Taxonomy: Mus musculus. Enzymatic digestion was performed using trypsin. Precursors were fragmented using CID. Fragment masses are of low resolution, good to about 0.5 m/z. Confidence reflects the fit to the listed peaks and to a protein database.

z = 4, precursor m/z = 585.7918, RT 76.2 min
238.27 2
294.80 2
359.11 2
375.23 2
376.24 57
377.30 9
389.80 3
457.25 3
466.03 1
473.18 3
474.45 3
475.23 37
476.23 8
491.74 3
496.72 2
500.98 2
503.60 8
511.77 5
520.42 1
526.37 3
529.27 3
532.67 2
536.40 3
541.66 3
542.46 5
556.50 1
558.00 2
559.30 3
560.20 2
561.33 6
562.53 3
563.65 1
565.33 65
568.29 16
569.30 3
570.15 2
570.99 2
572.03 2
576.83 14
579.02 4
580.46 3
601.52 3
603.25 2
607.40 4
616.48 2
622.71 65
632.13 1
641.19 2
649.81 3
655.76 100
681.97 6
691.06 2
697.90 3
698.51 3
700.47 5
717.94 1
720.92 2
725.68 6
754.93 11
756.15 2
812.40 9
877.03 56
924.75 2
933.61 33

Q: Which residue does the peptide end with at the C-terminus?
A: K (lysine).

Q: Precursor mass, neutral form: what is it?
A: The calculation (m/z − 1.00728) × 4 returns 2339.138 Da.

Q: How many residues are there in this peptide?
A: Residue count: 15.

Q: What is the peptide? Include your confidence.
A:
1) [TMT6plex]-HMSEFMEC[Carbamidomethyl]NLDELVK[TMT6plex]: firm, 99%

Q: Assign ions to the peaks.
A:
376.24 y1+
475.23 y2+
561.33 b7++
698.51 b9++
754.93 b10++
812.40 b11++
877.03 b12++
933.61 b13++
700.47 y4-NH3+
568.29 b3-NH3+
377.30 y1+ iso1
476.23 y2+ iso1
569.30 b3-NH3+ iso1

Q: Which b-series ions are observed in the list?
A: b7, b9, b10, b11, b12 and b13.

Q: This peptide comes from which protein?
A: Proteasome subunit alpha type-1 (Psma1, Q9R1P4), residues 175 to 189.

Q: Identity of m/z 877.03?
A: Assignment for m/z 877.03: b12++, i.e. the first 12 residues (HMSEFMECNLDE), charge 2+.

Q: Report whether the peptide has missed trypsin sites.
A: Missed sites: 0.